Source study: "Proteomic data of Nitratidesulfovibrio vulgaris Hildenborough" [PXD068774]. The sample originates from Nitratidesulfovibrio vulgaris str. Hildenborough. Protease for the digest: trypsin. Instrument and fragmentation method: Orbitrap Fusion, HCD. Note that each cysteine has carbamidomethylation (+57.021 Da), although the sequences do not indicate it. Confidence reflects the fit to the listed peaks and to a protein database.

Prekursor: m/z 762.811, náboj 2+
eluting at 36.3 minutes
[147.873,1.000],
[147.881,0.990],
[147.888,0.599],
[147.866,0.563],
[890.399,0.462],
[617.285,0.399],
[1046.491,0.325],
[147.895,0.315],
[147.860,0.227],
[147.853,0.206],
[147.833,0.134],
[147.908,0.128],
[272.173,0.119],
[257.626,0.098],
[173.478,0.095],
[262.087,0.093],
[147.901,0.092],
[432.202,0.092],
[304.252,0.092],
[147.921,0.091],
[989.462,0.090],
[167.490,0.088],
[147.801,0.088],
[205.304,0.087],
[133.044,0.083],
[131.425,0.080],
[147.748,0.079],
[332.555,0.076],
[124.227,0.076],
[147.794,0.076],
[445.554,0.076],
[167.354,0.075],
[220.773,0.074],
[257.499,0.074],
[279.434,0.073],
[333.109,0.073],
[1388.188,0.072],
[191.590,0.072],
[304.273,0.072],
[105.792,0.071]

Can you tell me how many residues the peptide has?
13 residues.

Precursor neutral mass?
Take the m/z, subtract 1.00728, multiply what remains by 2, and you get 1523.607 Da.

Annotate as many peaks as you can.
272.173 y2; 432.202 y3; 617.285 y5; 890.399 y7; 989.462 y8; 1046.491 y9; 262.087 b2; 133.044 a1

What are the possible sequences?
{"CTGCGVCINACPR": "99%"}

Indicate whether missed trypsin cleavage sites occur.
Zero.

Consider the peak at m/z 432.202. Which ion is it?
m/z 432.202 is labelled y3, which refers to the last 3 residues (CPR), charge 1+.

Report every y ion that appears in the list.
y2, y3, y5, y7, y8 and y9.